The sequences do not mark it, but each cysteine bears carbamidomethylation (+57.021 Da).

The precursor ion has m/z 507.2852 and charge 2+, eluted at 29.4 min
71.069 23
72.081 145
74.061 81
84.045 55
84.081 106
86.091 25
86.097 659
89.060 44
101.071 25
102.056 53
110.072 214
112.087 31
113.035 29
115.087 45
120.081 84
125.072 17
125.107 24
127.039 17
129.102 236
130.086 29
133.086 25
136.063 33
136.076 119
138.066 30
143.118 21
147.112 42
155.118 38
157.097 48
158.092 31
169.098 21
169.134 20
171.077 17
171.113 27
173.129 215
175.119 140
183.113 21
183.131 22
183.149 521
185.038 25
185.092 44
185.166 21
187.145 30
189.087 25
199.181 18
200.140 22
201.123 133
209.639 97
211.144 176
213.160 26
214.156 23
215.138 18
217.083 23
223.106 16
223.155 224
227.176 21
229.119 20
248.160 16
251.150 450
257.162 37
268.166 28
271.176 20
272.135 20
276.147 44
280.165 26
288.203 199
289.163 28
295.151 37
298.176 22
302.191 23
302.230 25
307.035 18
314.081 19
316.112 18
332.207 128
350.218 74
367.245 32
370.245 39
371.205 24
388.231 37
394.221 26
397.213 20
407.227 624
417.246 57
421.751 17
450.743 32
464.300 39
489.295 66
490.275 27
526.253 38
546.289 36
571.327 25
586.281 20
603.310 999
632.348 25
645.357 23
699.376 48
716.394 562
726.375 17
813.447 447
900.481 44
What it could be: {"LSPLGEELR": "confident, 99%"}
Molecular formula: C44H76N12O15
Calculated monoisotopic mass: 1012.5553 Da
Matched intensity: 60%
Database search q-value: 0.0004
Protein match: Apolipoprotein A-I (APOA1, A0A452S0P0)
Precursor neutral mass: 1012.556 Da
Order not shown by the fragments: none
Matched peaks:
- 84.045: E-H2O immonium
- 86.097: L/I immonium
- 102.056: E immonium
- 112.087: R-NH3 immonium
- 143.118: internal LG-CO
- 157.097: internal SP-CO
- 158.092: y1-NH3
- 171.113: internal LG
- 173.129: a2
- 175.119: y1
- 183.113: b2-H2O
- 183.149: internal PL-CO
- 185.092: internal SP
- 201.123: b2
- 211.144: internal PL
- 268.166: internal PLG
- 271.176: y2-NH3
- 280.165: b3-H2O
- 288.203: y2
- 298.176: b3
- 316.112: internal GEE
- 407.227: y7²⁺
- 417.246: y3
- 450.743: y8²⁺
- 526.253: internal PLGEE
- 546.289: y4
- 586.281: y5-NH3
- 603.310: y5
- 716.394: y6
- 813.447: y7
- 900.481: y8

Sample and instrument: Organism: Ursus arctos arctos. Sample conditions: material: blood plasma (EDTA); extract: 50K MWCO filter permeate. The digest was prepared with trypsin. Precursors were fragmented using HCD; instrument: Q Exactive HF.